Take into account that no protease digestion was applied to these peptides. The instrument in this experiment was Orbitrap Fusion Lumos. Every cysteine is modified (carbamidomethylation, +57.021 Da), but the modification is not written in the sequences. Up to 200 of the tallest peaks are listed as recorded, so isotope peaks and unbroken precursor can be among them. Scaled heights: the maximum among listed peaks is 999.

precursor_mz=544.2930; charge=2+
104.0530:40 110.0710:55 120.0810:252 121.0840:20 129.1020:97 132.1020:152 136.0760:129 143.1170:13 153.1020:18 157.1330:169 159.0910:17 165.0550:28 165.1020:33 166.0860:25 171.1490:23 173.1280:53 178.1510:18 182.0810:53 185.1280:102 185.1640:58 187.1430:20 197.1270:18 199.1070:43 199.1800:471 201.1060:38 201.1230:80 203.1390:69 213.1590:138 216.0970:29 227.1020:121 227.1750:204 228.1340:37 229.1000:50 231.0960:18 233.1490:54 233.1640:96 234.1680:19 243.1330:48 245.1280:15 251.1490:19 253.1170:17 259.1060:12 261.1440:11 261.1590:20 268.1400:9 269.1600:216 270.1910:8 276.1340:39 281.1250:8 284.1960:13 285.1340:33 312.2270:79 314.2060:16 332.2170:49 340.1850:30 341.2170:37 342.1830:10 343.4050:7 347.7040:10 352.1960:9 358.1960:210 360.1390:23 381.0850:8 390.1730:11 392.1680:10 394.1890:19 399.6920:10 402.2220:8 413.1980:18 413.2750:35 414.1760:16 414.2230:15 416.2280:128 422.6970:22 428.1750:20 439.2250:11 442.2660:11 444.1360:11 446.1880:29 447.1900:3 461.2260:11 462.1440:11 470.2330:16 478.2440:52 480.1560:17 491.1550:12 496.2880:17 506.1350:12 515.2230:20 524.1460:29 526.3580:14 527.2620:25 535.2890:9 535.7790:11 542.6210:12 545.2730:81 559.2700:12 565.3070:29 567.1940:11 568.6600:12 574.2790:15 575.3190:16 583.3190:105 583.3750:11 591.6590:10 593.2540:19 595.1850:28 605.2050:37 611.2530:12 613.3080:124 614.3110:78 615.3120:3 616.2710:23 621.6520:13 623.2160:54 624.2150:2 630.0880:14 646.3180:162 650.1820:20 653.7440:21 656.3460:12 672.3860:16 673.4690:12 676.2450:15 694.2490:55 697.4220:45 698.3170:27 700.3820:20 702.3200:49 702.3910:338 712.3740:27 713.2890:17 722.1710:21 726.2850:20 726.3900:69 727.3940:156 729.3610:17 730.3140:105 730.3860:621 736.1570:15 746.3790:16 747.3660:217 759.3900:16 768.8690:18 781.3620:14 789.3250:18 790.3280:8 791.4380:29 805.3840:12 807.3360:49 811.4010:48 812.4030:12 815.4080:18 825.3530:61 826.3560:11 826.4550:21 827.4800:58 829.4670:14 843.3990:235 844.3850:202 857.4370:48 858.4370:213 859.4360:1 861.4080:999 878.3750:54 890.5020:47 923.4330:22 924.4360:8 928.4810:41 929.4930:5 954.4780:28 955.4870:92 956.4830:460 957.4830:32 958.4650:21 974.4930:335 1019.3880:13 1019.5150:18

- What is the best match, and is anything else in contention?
  ILNTTEFHL
Estimated confidence: high
Other possibilities: none found

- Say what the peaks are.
  132.10 = y1; 269.16 = y2; 416.23 = y3; 646.32 = y5; 747.37 = y6; 861.41 = y7; 974.49 = y8; 227.18 = b2; 341.22 = b3; 442.27 = b4; 956.48 = b8; 251.15 = y2-H2O; 527.26 = y4-H2O; 729.36 = y6-H2O; 843.40 = y7-H2O; 844.39 = y7-NH3; 422.70 = y7-NH3++; 470.23 = b8-NH3++; 199.18 = a2; 928.48 = a8; 535.29 = p-H2O++; 535.78 = p-NH3++; 216.10 = internal-NT; 228.13 = internal-LN; 231.10 = internal-TE; 285.13 = internal-FH; 414.18 = internal-EFH; 446.19 = internal-NTTE; 515.22 = internal-TEFH; 110.07 = Imm-H; 120.08 = Imm-F; 121.08 = Imm-F iso1; 447.19 = internal-NTTE iso1; 957.48 = b8 iso1

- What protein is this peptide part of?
  WD repeat-containing protein WRAP73 (WRAP73, Q9P2S5, Homo sapiens), residues 106 to 114.

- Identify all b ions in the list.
  b2, b3, b4 and b8.